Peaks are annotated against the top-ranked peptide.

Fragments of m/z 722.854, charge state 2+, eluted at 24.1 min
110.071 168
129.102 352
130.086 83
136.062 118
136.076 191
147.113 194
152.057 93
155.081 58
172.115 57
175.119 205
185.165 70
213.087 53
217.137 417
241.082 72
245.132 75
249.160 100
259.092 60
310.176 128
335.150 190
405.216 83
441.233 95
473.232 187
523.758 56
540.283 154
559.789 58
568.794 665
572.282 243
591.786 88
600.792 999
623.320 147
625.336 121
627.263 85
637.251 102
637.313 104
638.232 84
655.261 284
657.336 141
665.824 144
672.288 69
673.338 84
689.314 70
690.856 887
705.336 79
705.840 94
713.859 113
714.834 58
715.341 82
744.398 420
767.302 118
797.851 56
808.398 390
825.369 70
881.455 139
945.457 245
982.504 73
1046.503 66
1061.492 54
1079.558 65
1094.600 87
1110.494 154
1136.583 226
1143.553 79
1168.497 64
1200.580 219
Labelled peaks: 175.119 -> y1, 623.320 -> y5, 808.398 -> y7, 945.457 -> y8, 473.232 -> y8(2+), 1046.503 -> y9, 523.758 -> y9(2+), 1143.553 -> y10, 572.282 -> y10(2+), 1200.580 -> y11, 600.792 -> y11(2+), 657.336 -> y12(2+), 245.132 -> b2, 637.313 -> b6, 744.398 -> y7-64, 881.455 -> y8-64, 441.233 -> y8-64(2+), 982.504 -> y9-64, 1079.558 -> y10-64, 540.283 -> y10-64(2+), 1136.583 -> y11-64, 568.794 -> y11-64(2+), 591.786 -> y11-18(2+), 625.336 -> y12-64(2+), 217.137 -> a2, 690.856 -> prec-64(2+), 110.071 -> immonium H
Top hit: MIGPTHGQM[Oxidation]TVTR
Probability correct: 99%
Chemical formula: C59H101N19O19S2
Monoisotopic mass: 1443.6963 Da
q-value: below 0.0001
Protein's organism: Mus musculus
Observed mass: 1443.693 Da
Order not fixed by the main ion series: G7-Q8, M9-T12

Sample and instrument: The biological material was derived from Mus musculus. Sample details: strain: Min6; material: pancreatic beta cell line cells; treatment: anti-Flag pull-down; extract: Flag immunoprecipitation eluate. enzyme=trypsin. Instrument: Orbitrap Fusion Lumos, HCD.